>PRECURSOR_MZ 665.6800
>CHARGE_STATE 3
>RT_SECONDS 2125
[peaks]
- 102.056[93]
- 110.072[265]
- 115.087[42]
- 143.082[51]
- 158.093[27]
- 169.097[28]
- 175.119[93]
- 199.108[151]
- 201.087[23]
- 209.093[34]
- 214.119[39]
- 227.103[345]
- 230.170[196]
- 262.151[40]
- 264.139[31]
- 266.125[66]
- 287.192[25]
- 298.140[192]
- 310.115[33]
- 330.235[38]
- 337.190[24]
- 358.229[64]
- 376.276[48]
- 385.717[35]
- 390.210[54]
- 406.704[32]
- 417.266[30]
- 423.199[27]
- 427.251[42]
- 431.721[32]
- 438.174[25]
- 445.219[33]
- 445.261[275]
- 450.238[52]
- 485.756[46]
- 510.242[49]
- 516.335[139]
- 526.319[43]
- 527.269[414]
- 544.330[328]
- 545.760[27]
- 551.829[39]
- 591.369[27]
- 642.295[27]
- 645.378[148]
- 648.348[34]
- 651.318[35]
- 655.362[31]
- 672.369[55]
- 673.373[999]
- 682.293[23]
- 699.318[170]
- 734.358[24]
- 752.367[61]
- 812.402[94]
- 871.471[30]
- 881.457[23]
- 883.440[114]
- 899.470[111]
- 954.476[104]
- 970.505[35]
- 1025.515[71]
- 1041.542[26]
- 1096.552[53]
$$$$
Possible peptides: {"(+229.16)-GASVEPEAAAALGDHQSR": "99%"}
Modifications: a TMT 6/10/11-plex tag on the N-terminus; Precursor error: +8.1 ppm; Matched intensity: 90%; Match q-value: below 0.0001; Taxon: Mus musculus
Explained peaks: b5 (673.373), y4 (527.269), internal-EP (227.103), b4 (544.330), b3 (445.261), immonium H (110.072), tag ion (230.170), internal-PEA (298.140), y6 (699.318), internal-EP-CO (199.108), a5 (645.378), a4 (516.335), y8 (883.440), b7 (899.470), y9 (954.476), y7 (812.402), immonium E (102.056), y1 (175.119), y10 (1025.515), internal-HQ (266.125), b2 (358.229), y3 (390.210), y11 (1096.552), internal-AA (143.082), y4-NH3 (510.242), b4-H2O (526.319), b3-H2O (427.251), internal-AA-CO (115.087), y2 (262.151), internal-AAA (214.119), a2 (330.235), b8 (970.505), internal-EP-H2O (209.093), internal-GDH (310.115), y7 2+ (406.704), y4 2+ (264.139), b5-H2O (655.362), a3 (417.266), a7 (871.471), y1-NH3 (158.093), y5 (642.295), internal-LGDH (423.199), b9 (1041.542), internal-GDHQ (438.174), b1 (287.192), internal-EA (201.087), b7-H2O (881.457), y6-NH3 (682.293)

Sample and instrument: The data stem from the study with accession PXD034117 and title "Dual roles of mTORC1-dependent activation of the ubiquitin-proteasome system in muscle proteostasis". Taxonomy: Mus musculus. The proteins were cleaved with trypsin. The peptides were measured on Q Exactive HF.